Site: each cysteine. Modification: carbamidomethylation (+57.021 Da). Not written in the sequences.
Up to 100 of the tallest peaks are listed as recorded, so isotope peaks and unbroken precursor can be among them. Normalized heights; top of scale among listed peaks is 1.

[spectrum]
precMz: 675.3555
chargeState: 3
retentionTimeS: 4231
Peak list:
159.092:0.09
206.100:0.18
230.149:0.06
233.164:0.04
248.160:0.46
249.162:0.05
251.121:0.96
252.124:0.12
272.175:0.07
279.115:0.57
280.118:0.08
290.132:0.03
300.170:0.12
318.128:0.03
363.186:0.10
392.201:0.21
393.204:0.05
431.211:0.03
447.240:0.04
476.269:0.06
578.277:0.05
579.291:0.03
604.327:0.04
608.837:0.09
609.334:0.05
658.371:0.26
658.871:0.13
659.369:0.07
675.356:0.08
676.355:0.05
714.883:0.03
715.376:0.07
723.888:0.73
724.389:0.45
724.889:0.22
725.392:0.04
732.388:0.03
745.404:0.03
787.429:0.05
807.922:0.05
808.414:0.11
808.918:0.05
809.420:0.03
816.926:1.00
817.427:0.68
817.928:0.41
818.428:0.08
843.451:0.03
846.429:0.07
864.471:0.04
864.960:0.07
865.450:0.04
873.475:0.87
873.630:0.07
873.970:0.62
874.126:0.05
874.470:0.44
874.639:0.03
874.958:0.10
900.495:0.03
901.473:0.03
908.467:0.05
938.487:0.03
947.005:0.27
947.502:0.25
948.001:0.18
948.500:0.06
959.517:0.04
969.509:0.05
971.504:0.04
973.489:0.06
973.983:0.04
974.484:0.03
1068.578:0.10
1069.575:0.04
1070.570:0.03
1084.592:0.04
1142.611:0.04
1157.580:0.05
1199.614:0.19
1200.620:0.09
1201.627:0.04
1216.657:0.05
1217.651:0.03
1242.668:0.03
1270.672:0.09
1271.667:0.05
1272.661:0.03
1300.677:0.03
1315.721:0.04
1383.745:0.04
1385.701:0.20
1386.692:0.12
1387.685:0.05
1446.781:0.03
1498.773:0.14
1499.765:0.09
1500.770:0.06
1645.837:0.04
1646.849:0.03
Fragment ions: y2 at 248.160, y3 at 363.186, y4 at 476.269, y5 at 604.327, y6 at 732.388, y7 at 846.429, y8 at 959.517, y10 at 1216.657, y10 2+ at 608.837, y11 at 1315.721, y11 2+ at 658.371, y12 at 1446.781, y12 2+ at 723.888, y13 2+ at 816.926, y14 2+ at 873.475, y15 2+ at 947.005, b2 at 279.115, b3 at 392.201, b4 at 578.277, y2-H2O at 230.149, y12-H2O 2+ at 714.883, y12-NH3 2+ at 715.376, y13-H2O 2+ at 807.922, y13-NH3 2+ at 808.414, y14-H2O 2+ at 864.471, y14-NH3 2+ at 864.960, y15-NH3 2+ at 938.487, a2 at 251.121, parent 3+ at 675.356, internal LW-CO at 272.175, internal WM-CO at 290.132, internal LW at 300.170, internal WM at 318.128, internal LWM at 431.211, internal FLW at 447.240, Imm-W at 159.092, y2 13C at 249.162, a2 13C at 252.124, b2 13C at 280.118, b3 13C at 393.204, y10 2+ 13C at 609.334, y11 2+ 13C at 658.871, y11 2+ 13C2 at 659.369, y12 2+ 13C at 724.389, y12 2+ 13C2 at 724.889, y12 2+ 13C3 at 725.392, y13-NH3 2+ 13C at 808.918, y13-NH3 2+ 13C2 at 809.420, y13 2+ 13C at 817.427, y13 2+ 13C2 at 817.928, y13 2+ 13C3 at 818.428, y14 2+ 13C at 873.970, y14 2+ 13C2 at 874.470, y15 2+ 13C at 947.502, y15 2+ 13C2 at 948.001, y15 2+ 13C3 at 948.500, y10 13C at 1217.651
Peptide matches:
1. MFLWMVTRINQQLDTK (0.99)
Mods: none | Elemental formula: C91H146N24O24S2 | Calculated mass: 2023.0383 Da | Mass error: +3.1 ppm | Matched intensity: 81% | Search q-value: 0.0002

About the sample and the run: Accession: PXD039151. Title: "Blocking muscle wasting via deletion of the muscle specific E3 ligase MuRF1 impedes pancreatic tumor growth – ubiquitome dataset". The sample material stems from Mus musculus. Recorded for this sample: material: tibialis anterior muscle (pooled); extract: diGly (K-ε-GG) ubiquitin remnant peptide enrichment. The protease here was trypsin. Note that the data were acquired on Orbitrap Fusion Lumos with HCD fragmentation.